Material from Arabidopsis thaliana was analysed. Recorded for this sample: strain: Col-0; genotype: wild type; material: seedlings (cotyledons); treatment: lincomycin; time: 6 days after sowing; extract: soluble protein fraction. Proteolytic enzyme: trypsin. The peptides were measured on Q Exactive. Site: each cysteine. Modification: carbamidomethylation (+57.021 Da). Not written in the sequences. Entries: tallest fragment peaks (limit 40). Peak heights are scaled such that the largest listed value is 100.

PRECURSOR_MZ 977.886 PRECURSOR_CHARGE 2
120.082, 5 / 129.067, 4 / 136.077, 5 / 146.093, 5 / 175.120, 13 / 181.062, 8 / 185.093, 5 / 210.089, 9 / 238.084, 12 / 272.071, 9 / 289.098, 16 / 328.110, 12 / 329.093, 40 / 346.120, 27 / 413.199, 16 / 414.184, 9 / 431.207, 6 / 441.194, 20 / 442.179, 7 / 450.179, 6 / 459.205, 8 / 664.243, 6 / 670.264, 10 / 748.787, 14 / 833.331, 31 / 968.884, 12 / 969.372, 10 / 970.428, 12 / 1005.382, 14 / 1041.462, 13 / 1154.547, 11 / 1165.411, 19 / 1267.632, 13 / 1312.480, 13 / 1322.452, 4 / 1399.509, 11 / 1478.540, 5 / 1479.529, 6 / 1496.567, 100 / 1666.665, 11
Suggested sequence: QCGLPSFCGDYGYCDR 99%
Modified residues: only the fixed ones; Formula: C81H115N23O28S3; Theoretical neutral mass: 1953.7444 Da; Explained intensity: 78%; Residues whose order the peaks leave open: Q1-C2, G9-D10, G12-Y13, C14-D15
Annotation: immonium F = 120.082; immonium Y = 136.077; y1 = 175.120; int(PS) = 185.093; b2-NH3 = 272.071; b2 = 289.098; b3-H2O = 328.110; b3-NH3 = 329.093; b3 = 346.120; a4 = 431.207; b4-H2O = 441.194; b4-NH3 = 442.179; y3 = 450.179; b4 = 459.205; int(PSFCGD) = 664.243; y5 = 670.264; y12++ = 748.787; y6 = 833.331; prec-H2O++ = 968.884; prec-NH3++ = 969.372; y8 = 1005.382; y9 = 1165.411; y10 = 1312.480; y11 = 1399.509; y12-NH3 = 1479.529; y12 = 1496.567; y14 = 1666.665